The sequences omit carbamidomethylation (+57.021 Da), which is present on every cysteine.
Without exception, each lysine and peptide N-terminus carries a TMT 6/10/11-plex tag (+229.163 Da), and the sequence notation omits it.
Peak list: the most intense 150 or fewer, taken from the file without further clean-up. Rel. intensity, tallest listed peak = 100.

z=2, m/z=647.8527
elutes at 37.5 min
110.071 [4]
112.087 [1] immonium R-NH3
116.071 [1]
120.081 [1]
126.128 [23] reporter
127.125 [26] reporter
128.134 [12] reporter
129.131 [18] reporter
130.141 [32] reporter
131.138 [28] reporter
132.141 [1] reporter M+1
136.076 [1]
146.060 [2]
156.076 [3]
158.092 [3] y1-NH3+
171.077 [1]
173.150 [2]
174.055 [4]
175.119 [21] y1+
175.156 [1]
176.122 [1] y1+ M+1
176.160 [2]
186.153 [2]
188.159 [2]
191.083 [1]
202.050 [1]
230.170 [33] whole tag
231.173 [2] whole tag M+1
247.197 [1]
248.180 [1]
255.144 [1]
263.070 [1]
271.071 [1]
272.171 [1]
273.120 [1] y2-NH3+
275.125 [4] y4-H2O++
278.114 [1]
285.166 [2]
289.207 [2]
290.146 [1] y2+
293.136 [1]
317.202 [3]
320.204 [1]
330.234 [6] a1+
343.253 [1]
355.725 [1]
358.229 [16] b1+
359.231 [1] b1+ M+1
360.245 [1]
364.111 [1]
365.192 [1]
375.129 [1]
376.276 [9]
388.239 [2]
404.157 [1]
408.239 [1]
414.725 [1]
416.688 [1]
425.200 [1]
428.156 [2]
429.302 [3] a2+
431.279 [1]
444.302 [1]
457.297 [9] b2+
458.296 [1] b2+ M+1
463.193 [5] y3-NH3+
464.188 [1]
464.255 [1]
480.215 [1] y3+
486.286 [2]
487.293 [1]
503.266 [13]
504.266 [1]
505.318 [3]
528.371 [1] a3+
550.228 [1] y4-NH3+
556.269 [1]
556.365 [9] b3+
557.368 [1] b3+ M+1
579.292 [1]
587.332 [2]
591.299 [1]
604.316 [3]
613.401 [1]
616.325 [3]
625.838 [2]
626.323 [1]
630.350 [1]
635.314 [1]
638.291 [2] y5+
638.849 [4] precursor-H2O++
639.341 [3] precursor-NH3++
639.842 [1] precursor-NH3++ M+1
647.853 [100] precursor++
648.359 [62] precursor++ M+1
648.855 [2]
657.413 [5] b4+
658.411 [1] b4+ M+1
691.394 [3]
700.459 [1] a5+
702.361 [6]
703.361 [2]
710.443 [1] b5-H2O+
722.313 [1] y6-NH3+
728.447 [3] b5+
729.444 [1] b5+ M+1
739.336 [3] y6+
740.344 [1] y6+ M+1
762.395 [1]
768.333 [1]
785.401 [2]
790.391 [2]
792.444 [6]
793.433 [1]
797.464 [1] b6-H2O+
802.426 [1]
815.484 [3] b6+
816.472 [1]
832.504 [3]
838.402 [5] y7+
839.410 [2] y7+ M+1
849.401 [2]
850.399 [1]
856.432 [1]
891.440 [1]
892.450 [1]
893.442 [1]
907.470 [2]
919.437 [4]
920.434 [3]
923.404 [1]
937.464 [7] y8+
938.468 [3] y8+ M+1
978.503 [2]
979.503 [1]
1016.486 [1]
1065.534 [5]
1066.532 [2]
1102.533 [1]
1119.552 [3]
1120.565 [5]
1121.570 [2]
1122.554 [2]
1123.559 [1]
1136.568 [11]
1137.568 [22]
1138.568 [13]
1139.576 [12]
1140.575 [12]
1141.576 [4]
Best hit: QVVTASW[Trp->Kynurenin]DR
Confidence: good, 90%
Elemental formula: C53[13C]4H92N15[15N]O18
Monoisotopic mass: 1293.6880 Da
Precursor error: +2.2 ppm
Matched intensity: 65%
Organism: Mus musculus
Measured neutral mass: 1293.691 Da
Order taken from the database: none

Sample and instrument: Species listed for the study: Homo sapiens and Mus musculus. The enzyme used for digestion was trypsin. Fragmentation = HCD.